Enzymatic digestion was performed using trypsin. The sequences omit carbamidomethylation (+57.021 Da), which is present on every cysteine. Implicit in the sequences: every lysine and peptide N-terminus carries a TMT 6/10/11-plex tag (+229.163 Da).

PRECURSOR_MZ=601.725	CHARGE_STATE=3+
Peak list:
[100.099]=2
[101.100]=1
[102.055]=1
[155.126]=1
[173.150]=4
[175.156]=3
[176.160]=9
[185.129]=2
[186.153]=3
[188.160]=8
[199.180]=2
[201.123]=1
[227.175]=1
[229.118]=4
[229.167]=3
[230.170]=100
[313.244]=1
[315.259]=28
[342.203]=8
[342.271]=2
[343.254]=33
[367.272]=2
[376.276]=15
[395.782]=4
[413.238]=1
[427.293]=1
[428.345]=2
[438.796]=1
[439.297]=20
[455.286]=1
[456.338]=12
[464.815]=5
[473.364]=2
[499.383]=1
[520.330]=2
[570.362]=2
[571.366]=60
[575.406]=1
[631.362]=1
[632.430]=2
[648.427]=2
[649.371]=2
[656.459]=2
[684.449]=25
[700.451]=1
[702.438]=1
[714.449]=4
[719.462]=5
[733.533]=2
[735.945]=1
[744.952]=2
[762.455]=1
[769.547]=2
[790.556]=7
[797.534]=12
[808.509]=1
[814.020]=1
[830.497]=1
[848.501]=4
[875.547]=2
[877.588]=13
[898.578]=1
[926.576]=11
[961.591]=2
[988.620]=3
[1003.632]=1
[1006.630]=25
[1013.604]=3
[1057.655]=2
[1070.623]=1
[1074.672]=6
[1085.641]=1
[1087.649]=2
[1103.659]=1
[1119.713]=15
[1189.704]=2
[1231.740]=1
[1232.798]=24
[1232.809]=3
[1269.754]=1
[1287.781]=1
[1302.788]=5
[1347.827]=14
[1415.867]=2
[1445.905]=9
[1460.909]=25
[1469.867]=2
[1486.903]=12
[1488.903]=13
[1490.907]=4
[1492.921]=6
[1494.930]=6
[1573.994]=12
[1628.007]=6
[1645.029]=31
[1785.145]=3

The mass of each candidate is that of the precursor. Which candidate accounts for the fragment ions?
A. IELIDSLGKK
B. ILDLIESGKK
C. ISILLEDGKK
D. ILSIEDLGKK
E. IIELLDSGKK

Option: B; peptide: ILDLIESGKK. The number of matched b and y ions is 10 for A, 21 for B, 13 for C, 13 for D and 15 for E.

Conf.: 99%
Peak annotations:
376.276,y(1)
733.533,y(2)
367.272,y(2)²⁺
790.556,y(3)
395.782,y(3)²⁺
877.588,y(4)
439.297,y(4)²⁺
1006.630,y(5)
1119.713,y(6)
1232.798,y(7)
1347.827,y(8)
1460.909,y(9)
343.254,b(1)
456.338,b(2)
571.366,b(3)
684.449,b(4)
797.534,b(5)
926.576,b(6)
1013.604,b(7)
1070.623,b(8)
714.449,b(9)²⁺
988.620,y(5)-H2O
315.259,a(1)
428.345,a(2)
656.459,a(4)
898.578,a(6)
199.180,int LI-CO
201.123,int LD-CO
227.175,int LI
229.118,int LD
342.203,int LDL
455.286,int LDLI
631.362,int ESGK
102.055,imm E
230.170,cleaved tag